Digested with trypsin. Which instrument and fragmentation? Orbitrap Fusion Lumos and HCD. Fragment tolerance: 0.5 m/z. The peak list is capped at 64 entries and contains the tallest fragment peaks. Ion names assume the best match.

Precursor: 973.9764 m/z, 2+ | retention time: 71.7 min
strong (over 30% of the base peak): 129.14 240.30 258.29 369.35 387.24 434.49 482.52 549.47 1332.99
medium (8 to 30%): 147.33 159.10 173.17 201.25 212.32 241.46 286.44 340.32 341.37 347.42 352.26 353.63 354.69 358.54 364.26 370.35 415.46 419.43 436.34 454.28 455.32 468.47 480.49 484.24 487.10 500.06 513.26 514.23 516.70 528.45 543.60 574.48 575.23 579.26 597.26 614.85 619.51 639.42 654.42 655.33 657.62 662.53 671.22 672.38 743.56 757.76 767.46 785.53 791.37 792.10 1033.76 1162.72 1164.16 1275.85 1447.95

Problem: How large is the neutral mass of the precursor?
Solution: First m/z − 1.00728, then × 2: 1945.938 Da.

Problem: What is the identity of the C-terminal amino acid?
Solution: K (lysine).

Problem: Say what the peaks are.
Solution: 147.33 -> y1 +K; 347.42 -> y3 +SI; 434.49 -> y4 +S; 549.47 -> y5 +D; 662.53 -> y6 +L; 791.37 -> y7 +E; 1033.76 -> y9 +LE; 1162.72 -> y10 +E; 1275.85 -> y11 +L; 1332.99 -> y12 +G; 1447.95 -> y13 +D; 258.29 -> b2 +EQ; 387.24 -> b3 +E; 785.53 -> b7; 129.14 -> y1-H2O; 240.30 -> b2-H2O; 369.35 -> b3-H2O; 482.52 -> b4-H2O; 654.42 -> b6-H2O; 767.46 -> b7-H2O

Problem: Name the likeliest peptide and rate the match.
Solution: EQELDGLELEELDSSIK
Estimated confidence: 0.99

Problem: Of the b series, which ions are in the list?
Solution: b2, b3 and b7.

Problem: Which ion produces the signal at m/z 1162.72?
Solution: The peak at m/z 1162.72 belongs to y10, i.e. the last 10 residues (ELEELDSSIK), charge 1+.